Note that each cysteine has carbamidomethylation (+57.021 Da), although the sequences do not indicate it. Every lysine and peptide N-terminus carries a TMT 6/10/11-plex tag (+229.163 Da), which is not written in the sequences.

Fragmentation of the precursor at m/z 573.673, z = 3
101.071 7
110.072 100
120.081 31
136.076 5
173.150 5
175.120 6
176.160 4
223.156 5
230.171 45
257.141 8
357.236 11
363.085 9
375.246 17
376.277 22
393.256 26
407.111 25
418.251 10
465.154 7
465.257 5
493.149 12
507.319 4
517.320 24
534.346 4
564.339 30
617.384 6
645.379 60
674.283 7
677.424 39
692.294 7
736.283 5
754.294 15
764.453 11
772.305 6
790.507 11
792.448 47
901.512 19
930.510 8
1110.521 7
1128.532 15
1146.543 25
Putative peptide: STVQFHILGMK (firm, 99%)
Backbone bonds with an ion: 9 of 10
From protein: RING finger and CHY zinc finger domain-containing protein 1 (RCHY1, Q96PM5)
Residues: 229-239
Protein's organism: Homo sapiens
Order not shown by the fragments: S1-T2
Marked peaks: Imm-H = 110.072; b4 = 645.379; b5 = 792.448; tag ion = 230.171; y4 = 677.424; Imm-F = 120.081; y3 = 564.339; b3 = 517.320; y1 = 376.277; a5 = 764.453; y5 = 790.507; b2 = 418.251; Imm-Q = 101.071; a4 = 617.384; b6++ = 465.257; y2 = 507.319

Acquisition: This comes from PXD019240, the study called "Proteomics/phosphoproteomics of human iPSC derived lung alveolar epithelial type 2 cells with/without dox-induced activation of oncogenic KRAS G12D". The biological material was derived from Homo sapiens. Conditions of this sample: strain: iPSC line with NKX2-1 GFP and SFTPC tdTomato reporters; material: iPSC-derived alveolar epithelial type 2 cells; genotype: doxycycline-inducible KRAS G12D in AAVS1; extract: whole proteome; tmt mix: doxycycline vs vehicle. Peptides were produced with trypsin as the protease. Data acquired on Q Exactive HF-X. Charge deconvolution was applied to those fragments whose charge was readable.